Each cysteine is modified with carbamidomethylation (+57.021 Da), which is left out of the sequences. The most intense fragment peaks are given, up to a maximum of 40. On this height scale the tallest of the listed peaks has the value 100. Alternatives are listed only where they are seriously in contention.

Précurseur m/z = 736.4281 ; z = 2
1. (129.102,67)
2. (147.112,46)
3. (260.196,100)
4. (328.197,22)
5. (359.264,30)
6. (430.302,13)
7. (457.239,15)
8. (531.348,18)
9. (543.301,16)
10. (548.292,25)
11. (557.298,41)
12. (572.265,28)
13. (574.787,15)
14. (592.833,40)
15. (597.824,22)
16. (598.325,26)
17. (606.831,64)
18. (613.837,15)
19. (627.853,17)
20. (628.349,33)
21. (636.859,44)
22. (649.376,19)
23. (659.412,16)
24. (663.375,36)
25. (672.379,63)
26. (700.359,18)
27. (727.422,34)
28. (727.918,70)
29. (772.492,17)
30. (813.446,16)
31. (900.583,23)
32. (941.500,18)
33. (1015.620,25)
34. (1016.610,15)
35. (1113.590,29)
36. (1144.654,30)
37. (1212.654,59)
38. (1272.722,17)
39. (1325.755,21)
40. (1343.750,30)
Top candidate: KAQEDKLQTAVLK
Probability correct: 99%
Other possibilities: none
Modifications: none; Calculated mass: 1470.8406 Da; Cleavages seen: 12 of 12; Precursor neutral mass: 1470.842 Da
Matched peaks:
129.102,y1-18
147.112,y1
260.196,y2
328.197,b3
359.264,y3
430.302,y4
457.239,b4
531.348,y5
548.292,b10-18^2
557.298,b10^2
572.265,b5
597.824,b11-18^2
598.325,b11-17^2
606.831,b11^2
627.853,y11-18^2
628.349,y11-17^2
636.859,y11^2
659.412,y6
663.375,b12^2
672.379,y12^2
700.359,b6
727.422,prec-18^2
727.918,prec-17^2
772.492,y7
813.446,b7
900.583,y8
941.500,b8
1015.620,y9
1113.590,b10
1144.654,y10
1212.654,b11
1272.722,y11
1343.750,y12

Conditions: The biological source of the sample is Homo sapiens. Digest: trypsin. Fragmentation technique: HCD.